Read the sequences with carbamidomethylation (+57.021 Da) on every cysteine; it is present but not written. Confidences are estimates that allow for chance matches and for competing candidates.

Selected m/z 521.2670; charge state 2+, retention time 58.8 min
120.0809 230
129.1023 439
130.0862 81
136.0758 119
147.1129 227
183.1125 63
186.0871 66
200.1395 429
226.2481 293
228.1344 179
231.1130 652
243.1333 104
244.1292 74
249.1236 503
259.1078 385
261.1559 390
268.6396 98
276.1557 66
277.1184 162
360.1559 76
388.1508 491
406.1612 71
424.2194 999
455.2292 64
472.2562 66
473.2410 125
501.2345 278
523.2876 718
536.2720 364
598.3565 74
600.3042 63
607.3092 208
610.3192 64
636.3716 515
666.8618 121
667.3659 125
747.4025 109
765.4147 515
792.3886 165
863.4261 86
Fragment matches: y(1) (147.1129), y(2) (261.1559), y(3) (424.2194), y(4) (523.2876), y(5) (636.3716), y(6) (765.4147), b(2) (277.1184), b(3) (406.1612), y(1)-H2O (129.1023), y(1)-NH3 (130.0862), y(2)-NH3 (244.1292), y(6)-H2O (747.4025), b(2)-H2O (259.1078), b(3)-H2O (388.1508), b(4)-H2O (501.2345), b(5)-H2O (600.3042), a(2) (249.1236), EL internal (243.1333), F immonium (120.0809), Y immonium (136.0758)
First choice: EFELVYNK
ID confidence: confident
Matched intensity: 66% | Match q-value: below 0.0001 | From protein: ATP synthase subunit delta, chloroplastic (ATPD, Q9SSS9) | Species: Arabidopsis thaliana | Precursor neutral mass: 1040.519 Da | Residues whose order the peaks leave open: E1-F2
Apparently also in the isolation window: NLIKEVAGQAPYEK, 3+, precursor 520.62. Ions: b(2) (228.1344), y(2) (276.1557), y(4) (536.2720), b(5) (598.3565), y(5) (607.3092), y(7) (792.3886), y(8) (863.4261)

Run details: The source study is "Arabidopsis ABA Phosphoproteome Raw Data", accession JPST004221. Species sampled: Arabidopsis thaliana. Sample conditions: strain: Col-0; genotype: wild type; material: shoot; treatment: abscisic acid (ABA); dose: 50 µM; time: 90 min; extract: phosphopeptide enrichment (HAMMOC). Digested with trypsin. Spectra were acquired by HCD fragmentation; the instrument was Q Exactive.